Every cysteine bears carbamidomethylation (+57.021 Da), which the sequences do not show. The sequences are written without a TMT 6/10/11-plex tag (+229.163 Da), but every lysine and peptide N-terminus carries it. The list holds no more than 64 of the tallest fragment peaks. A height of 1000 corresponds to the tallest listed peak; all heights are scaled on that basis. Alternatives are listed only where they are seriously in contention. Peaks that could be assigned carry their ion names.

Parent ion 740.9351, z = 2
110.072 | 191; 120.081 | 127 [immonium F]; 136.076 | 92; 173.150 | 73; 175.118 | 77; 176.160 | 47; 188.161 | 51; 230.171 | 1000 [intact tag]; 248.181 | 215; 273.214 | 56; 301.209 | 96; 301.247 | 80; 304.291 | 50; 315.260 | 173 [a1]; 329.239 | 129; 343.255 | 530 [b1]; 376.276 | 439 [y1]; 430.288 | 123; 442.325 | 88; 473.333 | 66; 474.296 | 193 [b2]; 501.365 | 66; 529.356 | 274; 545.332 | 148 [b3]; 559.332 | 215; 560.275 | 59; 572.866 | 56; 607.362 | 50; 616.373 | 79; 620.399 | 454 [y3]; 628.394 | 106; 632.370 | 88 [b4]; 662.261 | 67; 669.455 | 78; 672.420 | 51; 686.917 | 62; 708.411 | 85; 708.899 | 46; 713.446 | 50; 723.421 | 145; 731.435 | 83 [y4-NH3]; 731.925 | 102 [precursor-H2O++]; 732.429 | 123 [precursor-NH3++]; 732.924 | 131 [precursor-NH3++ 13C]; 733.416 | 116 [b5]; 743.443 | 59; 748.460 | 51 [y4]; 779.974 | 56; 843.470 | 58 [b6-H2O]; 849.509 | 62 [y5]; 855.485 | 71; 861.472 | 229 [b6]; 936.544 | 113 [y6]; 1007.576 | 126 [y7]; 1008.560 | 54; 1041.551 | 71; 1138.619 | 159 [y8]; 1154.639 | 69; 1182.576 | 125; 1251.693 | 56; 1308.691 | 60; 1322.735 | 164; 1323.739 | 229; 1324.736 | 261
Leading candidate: LMASTQPFK - 0.99
Elemental formula: C62[13C]8H115N13[15N]2O17S | Calculated mass: 1479.8525 Da | Precursor mass error: +2.1 ppm | Protein: Poly(A)-specific ribonuclease PARN (Parn, A0A8J8Y7Y5) | Species: Rattus norvegicus | Observed mass: 1479.856 Da

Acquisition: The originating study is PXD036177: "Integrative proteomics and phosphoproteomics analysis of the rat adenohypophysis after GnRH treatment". Source species: Rattus norvegicus. Conditions of this sample: material: adenohypophysis; multiplexed conditions: negative control and GnRH (gonadorelin) treated. The proteins were cleaved with trypsin. The fragmentation method was HCD, and the measurements were made on Q Exactive HF.